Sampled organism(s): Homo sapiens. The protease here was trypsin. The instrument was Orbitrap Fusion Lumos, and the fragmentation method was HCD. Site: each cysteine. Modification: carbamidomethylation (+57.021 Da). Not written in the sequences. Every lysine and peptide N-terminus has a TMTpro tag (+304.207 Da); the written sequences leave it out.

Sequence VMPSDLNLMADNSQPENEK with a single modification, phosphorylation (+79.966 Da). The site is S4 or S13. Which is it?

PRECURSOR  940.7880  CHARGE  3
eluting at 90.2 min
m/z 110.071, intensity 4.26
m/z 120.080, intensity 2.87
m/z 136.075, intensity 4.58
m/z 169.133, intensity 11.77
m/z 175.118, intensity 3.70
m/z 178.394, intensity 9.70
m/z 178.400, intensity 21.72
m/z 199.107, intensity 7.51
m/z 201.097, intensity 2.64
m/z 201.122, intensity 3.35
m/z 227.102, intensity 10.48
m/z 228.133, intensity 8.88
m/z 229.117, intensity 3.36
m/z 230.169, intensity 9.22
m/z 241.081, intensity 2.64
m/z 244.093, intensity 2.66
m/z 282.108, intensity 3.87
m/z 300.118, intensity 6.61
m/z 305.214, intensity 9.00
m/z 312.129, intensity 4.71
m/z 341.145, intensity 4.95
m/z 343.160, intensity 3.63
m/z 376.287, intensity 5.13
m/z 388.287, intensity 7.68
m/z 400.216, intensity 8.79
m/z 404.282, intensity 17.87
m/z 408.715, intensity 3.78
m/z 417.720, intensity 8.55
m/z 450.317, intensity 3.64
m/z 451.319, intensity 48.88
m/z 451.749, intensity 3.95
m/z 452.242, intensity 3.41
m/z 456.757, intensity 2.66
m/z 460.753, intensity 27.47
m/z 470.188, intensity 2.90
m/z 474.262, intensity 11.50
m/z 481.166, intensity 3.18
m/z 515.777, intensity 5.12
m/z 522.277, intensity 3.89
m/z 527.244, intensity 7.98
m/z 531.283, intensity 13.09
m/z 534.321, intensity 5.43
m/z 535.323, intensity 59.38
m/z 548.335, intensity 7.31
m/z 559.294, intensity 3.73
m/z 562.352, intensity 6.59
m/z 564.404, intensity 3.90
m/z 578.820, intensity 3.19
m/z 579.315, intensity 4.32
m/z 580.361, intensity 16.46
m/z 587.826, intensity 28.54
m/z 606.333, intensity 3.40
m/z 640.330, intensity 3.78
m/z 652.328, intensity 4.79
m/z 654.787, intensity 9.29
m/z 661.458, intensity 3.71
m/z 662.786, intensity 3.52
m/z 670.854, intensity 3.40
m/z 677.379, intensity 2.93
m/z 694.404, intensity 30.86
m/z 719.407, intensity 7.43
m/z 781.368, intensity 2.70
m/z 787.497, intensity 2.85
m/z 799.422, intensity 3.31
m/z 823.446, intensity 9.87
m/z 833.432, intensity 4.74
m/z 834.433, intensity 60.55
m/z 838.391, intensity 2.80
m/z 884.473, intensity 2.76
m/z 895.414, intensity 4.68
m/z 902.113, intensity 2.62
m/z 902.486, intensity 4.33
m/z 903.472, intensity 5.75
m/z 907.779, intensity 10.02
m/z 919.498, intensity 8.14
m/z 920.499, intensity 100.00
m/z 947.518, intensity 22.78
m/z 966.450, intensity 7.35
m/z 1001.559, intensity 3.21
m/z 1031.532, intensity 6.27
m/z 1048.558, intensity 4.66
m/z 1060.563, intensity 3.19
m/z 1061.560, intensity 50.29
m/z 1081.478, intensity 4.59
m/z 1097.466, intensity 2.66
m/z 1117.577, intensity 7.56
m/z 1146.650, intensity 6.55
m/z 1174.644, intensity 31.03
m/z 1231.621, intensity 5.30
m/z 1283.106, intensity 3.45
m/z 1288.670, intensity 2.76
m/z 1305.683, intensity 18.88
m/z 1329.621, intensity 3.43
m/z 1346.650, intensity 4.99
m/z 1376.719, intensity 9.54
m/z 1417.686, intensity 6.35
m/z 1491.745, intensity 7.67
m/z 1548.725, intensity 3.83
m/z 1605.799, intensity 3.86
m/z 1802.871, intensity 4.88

The peptide is VMPSDLNLMADNS[Phospho]QPENEK, with the modification on S13. The observation of b5 at 834.433, b7 at 1061.560 and b8 at 1174.644 is consistent with S13 and inconsistent with S4.

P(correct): 99%
Peak labels:
mz,ion
199.107,int. PE-CO
201.122,int. DL-CO
227.102,int. PE
228.133,int. LN
229.117,int. DL
244.093,int. EN
282.108,int. PSD-H2O
300.118,int. PSD
305.214,whole tag
341.145,int. PEN
343.160,int. DLN
376.287,a1
404.282,b1
451.319,y1
451.749,y5-H2O++
452.242,y5-NH3++
460.753,y5++
470.188,int. PENE
515.777,y6-H2O++
527.244,int. PSDLN
535.323,b2
559.294,y7-H3PO4++
562.352,y2-H2O
580.361,y2
640.330,int. PSDLNL
677.379,y3-NH3
694.404,y3
719.407,b4
823.446,y4
834.433,b5
902.486,y5-H2O
903.472,y5-NH3
920.499,y5
947.518,b6
1031.532,y6-NH3
1048.558,y6
1061.560,b7
1117.577,y7-H3PO4
1146.650,a8
1174.644,b8
1231.621,y8-H3PO4
1305.683,b9
1346.650,y9-H3PO4
1376.719,b10
1417.686,y10-H3PO4
1491.745,b11
1548.725,y11-H3PO4
1605.799,b12
1802.871,b14-H3PO4